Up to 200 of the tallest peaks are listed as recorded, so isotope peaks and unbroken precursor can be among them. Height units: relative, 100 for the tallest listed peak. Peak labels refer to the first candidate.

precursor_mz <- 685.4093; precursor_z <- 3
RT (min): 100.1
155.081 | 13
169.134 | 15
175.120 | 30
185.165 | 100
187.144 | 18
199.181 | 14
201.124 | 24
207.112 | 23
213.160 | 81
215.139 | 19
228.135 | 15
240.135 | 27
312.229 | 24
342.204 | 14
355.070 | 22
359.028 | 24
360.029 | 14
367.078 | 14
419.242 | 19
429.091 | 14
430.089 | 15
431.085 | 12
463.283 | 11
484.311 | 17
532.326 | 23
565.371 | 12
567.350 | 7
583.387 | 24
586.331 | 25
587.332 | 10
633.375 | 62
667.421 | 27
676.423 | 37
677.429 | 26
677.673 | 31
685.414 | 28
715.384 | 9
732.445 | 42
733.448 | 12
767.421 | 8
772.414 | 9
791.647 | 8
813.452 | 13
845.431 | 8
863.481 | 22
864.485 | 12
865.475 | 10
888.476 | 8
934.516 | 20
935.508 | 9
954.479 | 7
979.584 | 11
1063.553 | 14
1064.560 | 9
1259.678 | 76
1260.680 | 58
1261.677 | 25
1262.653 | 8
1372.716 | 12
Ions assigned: 175.120: y1 +R, 419.242: y3 +LM, 532.326: y4 +I, 633.375: y5 +T, 732.445: y6 +V, 863.481: y7 +M, 934.516: y8 +A, 1063.553: y9 +E, 1259.678: y11 +PV, 213.160: b2 +VI, 312.229: b3 +V, 185.165: a2, 187.144: int TI-CO, 201.124: int VT, 215.139: int TI, 342.204: int VLE, 484.311: int LEKL, 733.448: y6 iso1, 864.485: y7 iso1, 1064.560: y9 iso1, 1260.680: y11 iso1, 1261.677: y11 iso2
Leading candidate: VIVLEKLPVEAMVTILMR
ID confidence: firm, 99%
Mods: none
Calculated mass: 2053.2043 Da
Precursor error: +0.8 ppm
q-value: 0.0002
Protein: ATPase WRNIP1 (Wrnip1, Q91XU0)
Position in protein: 369-386
Protein's organism: Mus musculus
Precursor neutral mass: 2053.206 Da

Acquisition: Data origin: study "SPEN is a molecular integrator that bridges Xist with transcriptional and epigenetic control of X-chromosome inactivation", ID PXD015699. The biological material was derived from Mus musculus. Enzyme used for proteolysis: trypsin. Spectra from Q Exactive HF-X, fragmentation method HCD.